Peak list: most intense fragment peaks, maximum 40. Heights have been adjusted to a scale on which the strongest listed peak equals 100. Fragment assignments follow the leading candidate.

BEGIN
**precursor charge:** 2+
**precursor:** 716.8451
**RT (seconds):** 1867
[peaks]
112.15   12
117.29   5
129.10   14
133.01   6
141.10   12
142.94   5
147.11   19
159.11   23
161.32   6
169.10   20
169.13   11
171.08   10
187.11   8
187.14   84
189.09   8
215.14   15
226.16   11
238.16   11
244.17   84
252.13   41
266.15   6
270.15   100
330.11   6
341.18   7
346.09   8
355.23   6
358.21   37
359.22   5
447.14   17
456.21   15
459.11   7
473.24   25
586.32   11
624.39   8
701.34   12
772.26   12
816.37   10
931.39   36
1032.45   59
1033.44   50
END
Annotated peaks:
- y(1)-18, 129.10
- y(1), 147.11
- a(2), 159.11
- b(2)-18, 169.10
- ST-18 internal, 171.08
- b(2), 187.11
- TI-28 internal, 187.14
- ST internal, 189.09
- TI internal, 215.14
- y(2)-18, 226.16
- y(2), 244.17
- b(3)-18, 270.15
- y(3)-17, 341.18
- DDD internal, 346.09
- y(3), 358.21
- TDDD internal, 447.14
- y(4)-17, 456.21
- y(4), 473.24
- y(5), 586.32
- y(6), 701.34
- y(7), 816.37
- y(8), 931.39
- y(9), 1032.45
Sequence: VSTITDDDIDNPK - 0.99
Modified residues: none | Theoretical neutral mass: 1431.6729 Da | Precursor error: +1.9 ppm | Share of listed intensity explained: 75% | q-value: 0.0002 | Order not shown by the fragments: V1-S2, T3-I4

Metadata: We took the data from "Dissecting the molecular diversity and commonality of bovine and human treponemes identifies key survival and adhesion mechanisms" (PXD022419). Sample details: organism: Treponema pedis; material: cell pellet. Proteolytic enzyme: trypsin. MS instrument: Q Exactive.